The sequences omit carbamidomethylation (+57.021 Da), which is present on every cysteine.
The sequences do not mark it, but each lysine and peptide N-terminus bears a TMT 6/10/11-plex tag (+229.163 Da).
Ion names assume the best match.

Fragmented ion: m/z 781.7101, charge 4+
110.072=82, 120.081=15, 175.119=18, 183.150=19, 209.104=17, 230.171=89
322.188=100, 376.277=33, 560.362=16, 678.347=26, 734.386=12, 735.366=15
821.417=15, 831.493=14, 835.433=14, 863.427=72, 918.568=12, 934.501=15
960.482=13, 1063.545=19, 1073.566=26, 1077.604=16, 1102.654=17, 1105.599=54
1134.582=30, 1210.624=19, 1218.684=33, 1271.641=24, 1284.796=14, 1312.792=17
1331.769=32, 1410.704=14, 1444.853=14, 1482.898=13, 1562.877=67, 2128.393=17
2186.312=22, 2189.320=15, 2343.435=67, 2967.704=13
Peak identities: y(1) +K at 376.277, b(5) at 1105.599, b(6) +I at 1218.684, b(7) +L at 1331.769, b(8) +L at 1444.853, y(10)-18^2 at 831.493, a(5) at 1077.604, imm. F at 120.081, cleaved tag at 230.171
Possible peptides:
#1 KMEEEILLLEDQNSKFIK [0.90]
PTMs: only the fixed ones; Formula: C130[13C]16H243N27[15N]4O40S; Calculated monoisotopic mass: 3122.8072 Da; Taxon: Homo sapiens; Precursor neutral mass: 3122.811 Da; Order not shown by the fragments: K1-E5, L9-I17

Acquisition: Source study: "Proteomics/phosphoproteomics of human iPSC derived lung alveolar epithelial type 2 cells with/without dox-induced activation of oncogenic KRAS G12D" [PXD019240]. Organism of origin: Homo sapiens. The proteins had been digested by trypsin. Tandem mass spectra were obtained on Q Exactive HF-X. Charge deconvolution was applied to those fragments whose charge was readable.